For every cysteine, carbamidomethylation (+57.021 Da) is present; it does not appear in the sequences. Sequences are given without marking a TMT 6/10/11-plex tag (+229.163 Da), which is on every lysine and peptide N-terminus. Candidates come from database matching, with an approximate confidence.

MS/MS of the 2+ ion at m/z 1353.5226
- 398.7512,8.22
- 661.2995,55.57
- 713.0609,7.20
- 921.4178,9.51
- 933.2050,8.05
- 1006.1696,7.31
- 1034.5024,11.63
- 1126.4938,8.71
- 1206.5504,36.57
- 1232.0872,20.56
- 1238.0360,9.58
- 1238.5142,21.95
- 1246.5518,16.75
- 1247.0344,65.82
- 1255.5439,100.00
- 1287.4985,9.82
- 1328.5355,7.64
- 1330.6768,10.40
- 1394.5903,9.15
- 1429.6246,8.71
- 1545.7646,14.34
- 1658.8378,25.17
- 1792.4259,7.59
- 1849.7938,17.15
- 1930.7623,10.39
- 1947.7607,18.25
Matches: {"SNDDPYINHFLIQNS(ph)S(ph)DS(ph)GN": "very likely"}
Molecular formula: C102[13C]4H160N28[15N]O48P3; Matched intensity: 33%; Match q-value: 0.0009; From protein: Cell cycle associated protein, putative (PF3D7_1220300, Q8I5L0); Location: 2686-2705; Species: Plasmodium falciparum
Peak assignments:
ion	m/z
b4	661.2995
b6	921.4178
b7	1034.5024
b11	1545.7646
b12	1658.8378
b19^2+	1287.4985
y16-H3PO4	1947.7607
b17-H3PO4^2+	1126.4938
b19-H3PO4^2+	1238.5142

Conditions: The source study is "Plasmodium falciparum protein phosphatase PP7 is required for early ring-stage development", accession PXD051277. The sample derives from Plasmodium falciparum 3D7. The sample: strain: 3D7 DiCre PP7-HA:loxP; material: schizonts (saponin-lysed parasite pellet); medium: RPMI 1640 with Albumax II in human erythrocytes; extract: SMOAC phosphopeptide enrichment, basic reversed-phase fractionation; tmt channels: vehicle (DMSO) vs rapamycin-induced PP7 disruption, 5 each; fraction: fraction 4. The protein sample was treated with trypsin for digestion. Fragment spectra were generated by CID and measured on Orbitrap Eclipse.